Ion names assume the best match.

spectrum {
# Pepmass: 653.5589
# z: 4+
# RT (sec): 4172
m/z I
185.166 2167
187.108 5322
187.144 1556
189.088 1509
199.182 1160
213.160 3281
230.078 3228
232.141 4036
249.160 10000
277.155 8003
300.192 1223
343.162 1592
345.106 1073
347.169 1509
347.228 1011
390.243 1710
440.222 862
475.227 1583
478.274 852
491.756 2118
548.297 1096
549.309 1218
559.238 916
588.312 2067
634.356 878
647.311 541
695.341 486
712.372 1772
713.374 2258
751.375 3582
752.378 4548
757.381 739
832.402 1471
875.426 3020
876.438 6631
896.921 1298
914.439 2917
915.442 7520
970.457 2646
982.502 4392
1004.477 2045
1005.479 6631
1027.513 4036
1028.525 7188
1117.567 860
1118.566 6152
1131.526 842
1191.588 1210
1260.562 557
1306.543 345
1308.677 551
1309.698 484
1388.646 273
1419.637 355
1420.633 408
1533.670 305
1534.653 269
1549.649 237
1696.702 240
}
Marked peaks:
a2	189.088
b5	559.238
y5	634.356
y15^3+	647.311
y13^2+	832.402
y14^2+	896.921
y15^2+	970.457
y9	1131.526
y10	1260.562
y11	1388.646
Best match: TDDNIIFEFQKEHMNDINYPK
Certainty: probable
Modified residues: none; Calculated monoisotopic mass: 2610.2061 Da; Intensity explained: 8%; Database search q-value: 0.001; From protein: CCAAT-box DNA binding protein subunit B (PF3D7_0618000, C6KT20); Location: 421-441; Measured neutral mass: 2610.206 Da
Further peaks fit a co-eluting peptide: SVIEYYAMLSK, 2+, precursor 652.34. Ions: b2 187.108, b3 300.192, y3 347.228, y4 478.274, y5 549.309, y6 712.372, y8 1004.477, y9 1117.567

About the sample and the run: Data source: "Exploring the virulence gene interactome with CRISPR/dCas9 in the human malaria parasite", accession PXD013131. The sample was prepared from Plasmodium falciparum 3D7. Experimental condition: strain: 3D7. The proteins had been digested by trypsin. For these measurements the instrument was Q Exactive HF-X and fragmentation was done by HCD.